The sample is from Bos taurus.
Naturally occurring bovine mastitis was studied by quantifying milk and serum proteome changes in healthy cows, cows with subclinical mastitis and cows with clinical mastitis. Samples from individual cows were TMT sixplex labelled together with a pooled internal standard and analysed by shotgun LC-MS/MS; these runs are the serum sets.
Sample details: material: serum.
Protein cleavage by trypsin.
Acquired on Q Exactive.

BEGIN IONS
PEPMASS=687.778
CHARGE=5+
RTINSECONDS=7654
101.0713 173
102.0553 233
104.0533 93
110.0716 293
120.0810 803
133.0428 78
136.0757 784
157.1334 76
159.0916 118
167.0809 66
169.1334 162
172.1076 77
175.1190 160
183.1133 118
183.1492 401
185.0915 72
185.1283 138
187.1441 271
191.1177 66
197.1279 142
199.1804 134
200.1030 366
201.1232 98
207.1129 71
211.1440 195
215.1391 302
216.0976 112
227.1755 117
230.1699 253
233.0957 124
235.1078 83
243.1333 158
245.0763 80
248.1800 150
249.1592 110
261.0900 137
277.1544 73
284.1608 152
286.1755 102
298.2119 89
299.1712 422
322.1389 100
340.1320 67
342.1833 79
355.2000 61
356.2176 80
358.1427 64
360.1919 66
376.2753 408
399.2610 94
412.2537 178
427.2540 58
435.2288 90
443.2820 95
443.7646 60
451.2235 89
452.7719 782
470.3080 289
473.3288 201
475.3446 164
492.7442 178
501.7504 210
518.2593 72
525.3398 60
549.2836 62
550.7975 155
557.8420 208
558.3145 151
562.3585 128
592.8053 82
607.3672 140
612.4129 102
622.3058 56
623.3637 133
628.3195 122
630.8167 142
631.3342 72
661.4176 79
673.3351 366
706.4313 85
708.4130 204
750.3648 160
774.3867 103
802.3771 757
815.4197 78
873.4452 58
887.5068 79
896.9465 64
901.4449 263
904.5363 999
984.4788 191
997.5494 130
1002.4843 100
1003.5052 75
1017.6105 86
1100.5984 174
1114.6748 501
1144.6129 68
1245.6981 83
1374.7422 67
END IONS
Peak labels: y(1) +R 175.1190; y(4) +PVV 470.3080; y(5) +H 607.3672; y(6) +T 708.4130; y(8) +PV 904.5363; y(8)²⁺ 452.7719; y(9) +L 1017.6105; y(10) +P 1114.6748; y(10)²⁺ 557.8420; y(11)²⁺ +M 623.3637; y(12) +E 1374.7422; b(3) +(+229.16)-GGV 443.2820; b(4) +D 558.3145; b(5) +D 673.3351; b(6) +E 802.3771; b(7) +V 901.4449; b(8) +T 1002.4843; y(8)-NH3 887.5068; y(8)-H2O²⁺ 443.7646; b(8)-H2O 984.4788; a(6) 774.3867; a(7) 873.4452; internal-TIA 286.1755; internal-IAL 298.2119; internal-SAY 322.1389; internal-EMP-H2O 340.1320; internal-MPL 342.1833; internal-LLE 356.2176; internal-EMP 358.1427; internal-ITIA 399.2610; internal-ALLE 427.2540; imm(E) 102.0553; imm(M) 104.0533; imm(H) 110.0716; imm(Y) 136.0757; whole tag 230.1699
Proposed sequence: (+229.16)-GGVDDEVTLSAYITIALLEMPLPVTHPVVR
Chance of being right: 0.90
Modifications: a TMT 6/10/11-plex tag on the N-terminus | Formula: C153[13C]4H257N36[15N]O46S | Bond coverage: 15 of 29 | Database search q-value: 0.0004 | Source protein: Alpha-2-macroglobulin (A2M, Q7SIH1) | Organism: Bos taurus | Neutral mass: 3433.854 Da